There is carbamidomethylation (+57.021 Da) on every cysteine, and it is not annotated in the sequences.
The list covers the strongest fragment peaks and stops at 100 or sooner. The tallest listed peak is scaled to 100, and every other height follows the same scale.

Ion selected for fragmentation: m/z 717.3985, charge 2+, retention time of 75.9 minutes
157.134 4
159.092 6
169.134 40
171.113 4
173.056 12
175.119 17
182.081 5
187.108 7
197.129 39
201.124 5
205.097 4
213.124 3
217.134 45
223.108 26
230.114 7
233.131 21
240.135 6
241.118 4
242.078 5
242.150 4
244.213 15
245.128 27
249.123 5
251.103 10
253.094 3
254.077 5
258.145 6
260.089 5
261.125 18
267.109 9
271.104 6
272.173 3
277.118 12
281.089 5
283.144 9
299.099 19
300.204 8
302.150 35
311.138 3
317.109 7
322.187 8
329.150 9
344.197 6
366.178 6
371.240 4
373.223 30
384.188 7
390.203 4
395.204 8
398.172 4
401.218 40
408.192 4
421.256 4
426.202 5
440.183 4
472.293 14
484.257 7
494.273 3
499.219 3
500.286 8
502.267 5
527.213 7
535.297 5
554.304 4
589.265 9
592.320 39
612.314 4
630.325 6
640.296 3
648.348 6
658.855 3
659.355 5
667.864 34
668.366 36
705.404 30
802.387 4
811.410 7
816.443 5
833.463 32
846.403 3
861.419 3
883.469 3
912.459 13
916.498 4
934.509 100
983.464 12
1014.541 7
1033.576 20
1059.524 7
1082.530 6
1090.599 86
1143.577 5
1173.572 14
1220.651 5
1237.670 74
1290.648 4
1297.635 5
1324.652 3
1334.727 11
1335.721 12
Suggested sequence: VPFGVTQIGNVFR
Match probability: 99%
Modifications: none
Backbone bonds with an ion: 12 of 12
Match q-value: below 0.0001
From protein: glycine--tRNA ligase (EHI_073460, C4LXL0)
Protein positions: 215-227
Assigned peaks: 934.509: y8, 1090.599: y10, 1237.670: y11, 217.134: int PF-CO, 169.134: a2, 401.218: b4, 197.129: b2, 592.320: y5, 668.366: y12²⁺ isotope, 302.150: int PFG, 667.864: y12²⁺, 833.463: y7, 373.223: a4, 705.404: y6, 245.128: int PF, 1033.576: y9, 175.119: y1, 472.293: a5, 1335.721: y12 isotope, 1334.727: y12, 322.187: y2, 500.286: b5, 230.114: int TQ, 630.325: int PFGVTQ, 258.145: int GVT, 240.135: int GVT-H2O, 344.197: b3, 659.355: y12-NH3²⁺, 1220.651: y11-NH3, 201.124: int VT, 502.267: int PFGVT, 816.443: y7-NH3, 535.297: y4, 242.150: int QI, 205.097: int FG, 171.113: int IG, 421.256: y3, 916.498: y8-H2O, 658.855: y12-H2O²⁺

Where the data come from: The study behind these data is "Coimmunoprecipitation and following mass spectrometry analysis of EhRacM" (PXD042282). Sample species: Entamoeba histolytica HM-1:IMSS. Recorded for this sample: strain: HM-1:IMSS; material: trophozoites; genotype: empty vector (pEhEx-HA mock); treatment: DSP crosslinking; medium: BIS medium; extract: anti-HA co-immunoprecipitation eluate. The proteins had been digested by trypsin. Measurements were performed with Orbitrap Fusion Lumos as the instrument.